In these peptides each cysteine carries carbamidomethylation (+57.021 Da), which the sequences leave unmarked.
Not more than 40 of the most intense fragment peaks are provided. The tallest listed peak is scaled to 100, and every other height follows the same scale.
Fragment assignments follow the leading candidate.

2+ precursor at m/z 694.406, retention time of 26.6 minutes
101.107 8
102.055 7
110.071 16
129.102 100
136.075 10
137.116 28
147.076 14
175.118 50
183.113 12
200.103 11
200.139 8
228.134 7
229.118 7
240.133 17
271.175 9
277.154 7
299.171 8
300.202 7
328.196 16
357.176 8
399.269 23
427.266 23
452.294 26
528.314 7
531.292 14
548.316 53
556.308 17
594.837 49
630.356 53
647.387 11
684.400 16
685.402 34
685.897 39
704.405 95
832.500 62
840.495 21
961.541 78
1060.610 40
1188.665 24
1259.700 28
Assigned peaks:
mz,ion
175.118,y1
548.316,y4
647.387,y5
704.405,y6
832.500,y7
961.541,y8
1060.610,y9
1188.665,y11
594.837,y11^2+
1259.700,y12
630.356,y12^2+
200.139,b2
328.196,b4
427.266,b5
556.308,b6
684.400,b7
840.495,b9
531.292,y4-NH3
183.113,b2-NH3
240.133,b3-NH3
101.107,a1
300.202,a4
399.269,a5
528.314,a6
685.402,parent-H2O^2+
685.897,parent-NH3^2+
200.103,int. AGA
228.134,int. GAV
229.118,int. VE
277.154,int. LY
299.171,int. AGAV
357.176,int. GAVE
102.055,Imm-E
136.075,Imm-Y
Proposed sequence: KAGAVEKGVPLYR
Match confidence: confident, 99%
Chemical formula: C63H106N18O17; Bond coverage: 9 of 12; Protein: Alpha-enolase (ENO1, P06733); Residues: 120-132; Protein's organism: Homo sapiens; Residues whose order the peaks leave open: G3-A4, P10-Y12

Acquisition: Sample: Homo sapiens. How were the ions fragmented? By HCD.